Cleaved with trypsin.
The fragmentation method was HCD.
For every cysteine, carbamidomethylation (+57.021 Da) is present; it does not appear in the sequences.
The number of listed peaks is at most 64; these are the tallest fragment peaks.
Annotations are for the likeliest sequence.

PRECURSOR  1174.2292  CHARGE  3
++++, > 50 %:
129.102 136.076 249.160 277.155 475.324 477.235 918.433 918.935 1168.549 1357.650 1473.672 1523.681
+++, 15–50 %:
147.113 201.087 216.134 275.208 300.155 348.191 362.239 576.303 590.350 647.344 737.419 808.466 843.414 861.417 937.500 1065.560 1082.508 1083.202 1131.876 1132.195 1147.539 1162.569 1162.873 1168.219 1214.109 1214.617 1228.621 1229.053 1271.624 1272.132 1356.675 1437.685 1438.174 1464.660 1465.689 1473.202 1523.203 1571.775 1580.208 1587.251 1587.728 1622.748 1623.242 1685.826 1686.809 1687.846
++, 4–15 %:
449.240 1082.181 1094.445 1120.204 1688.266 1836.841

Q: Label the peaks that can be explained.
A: 129.10 y1-H2O, 136.08 Y immonium, 147.11 y1, 201.09 int(AE), 216.13 int(SK), 249.16 a2, 275.21 y2, 277.16 b2, 300.16 int(AEV), 348.19 b3, 362.24 y3, 449.24 a4, 475.32 y4, 477.24 b4, 576.30 b5, 590.35 y5, 647.34 b6, 737.42 y6, 808.47 y7, 843.41 y15^2, 918.43 b16^2, 918.94 b16^2 M+1, 937.50 y8, 1065.56 y9, 1082.18 y29^3, 1082.51 y29^3 M+1, 1094.45 b10, 1168.22 parent-H2O^3, 1168.55 parent-NH3^3, 1214.11 y21^2, 1214.62 y21^2 M+1, 1228.62 y10, 1271.62 y22^2, 1272.13 y22^2 M+1, 1356.68 y12, 1357.65 y24^2, 1437.69 y25^2, 1464.66 y26-NH3^2, 1473.20 y26^2, 1523.68 b27^2, 1571.78 y14, 1580.21 b28^2, 1587.25 y28^2, 1622.75 y29^2, 1623.24 y29^2 M+1, 1685.83 y15

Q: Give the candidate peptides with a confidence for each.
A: YLAEVACGDDRKQTIDNSQGAYQEAFDISKK (firm, 99%)